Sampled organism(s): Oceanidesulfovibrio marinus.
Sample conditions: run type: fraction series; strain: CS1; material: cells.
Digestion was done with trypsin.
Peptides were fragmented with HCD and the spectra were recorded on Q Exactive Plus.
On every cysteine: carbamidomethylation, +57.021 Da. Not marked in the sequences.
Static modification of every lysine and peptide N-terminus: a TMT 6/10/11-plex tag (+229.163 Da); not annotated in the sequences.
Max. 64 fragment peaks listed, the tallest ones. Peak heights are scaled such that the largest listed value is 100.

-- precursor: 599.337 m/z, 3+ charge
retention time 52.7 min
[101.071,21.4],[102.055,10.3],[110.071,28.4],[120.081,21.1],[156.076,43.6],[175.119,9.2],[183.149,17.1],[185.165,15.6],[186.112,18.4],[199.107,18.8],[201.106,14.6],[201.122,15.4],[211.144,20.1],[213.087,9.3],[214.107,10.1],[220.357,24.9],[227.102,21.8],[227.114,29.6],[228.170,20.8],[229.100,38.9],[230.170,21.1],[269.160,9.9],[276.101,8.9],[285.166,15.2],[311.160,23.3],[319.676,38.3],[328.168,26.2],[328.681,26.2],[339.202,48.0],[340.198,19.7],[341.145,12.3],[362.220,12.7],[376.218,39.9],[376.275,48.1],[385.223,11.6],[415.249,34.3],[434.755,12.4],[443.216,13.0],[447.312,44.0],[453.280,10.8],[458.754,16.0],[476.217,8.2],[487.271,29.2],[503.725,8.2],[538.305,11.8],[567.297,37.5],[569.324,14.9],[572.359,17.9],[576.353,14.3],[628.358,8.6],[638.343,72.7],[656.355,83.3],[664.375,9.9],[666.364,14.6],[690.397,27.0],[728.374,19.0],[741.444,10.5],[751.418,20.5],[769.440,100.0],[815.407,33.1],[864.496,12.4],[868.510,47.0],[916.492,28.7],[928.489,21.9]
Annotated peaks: H immonium (110.07), y(1) (156.08), y(2) (227.11), tag ion (230.17), int GAM[Oxidation] (276.10), y(3) (340.20), b(2) (415.25), y(4) (453.28), b(4) (569.32), a(5) (628.36), b(5)-H2O (638.34), b(5) (656.36), y(7)-CH4SO (664.38), y(7) (728.37), a(6) (741.44), b(6) (769.44), y(8) (815.41), y(9)-CH4SO (864.50), b(7) (868.51), y(9) (928.49)
Sequence: ANPGSLVLSGAM[Oxidation]LLAH (0.99)
Modified residues: oxidation on M12
Chemical formula: C76[13C]4H135N20[15N]O23S
Matched intensity: 41%
Bond coverage: 11 of 15
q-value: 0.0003
Cleavage: one end was not made by the enzyme
Order taken from the database: A1-N2, P3-G4, G10-M12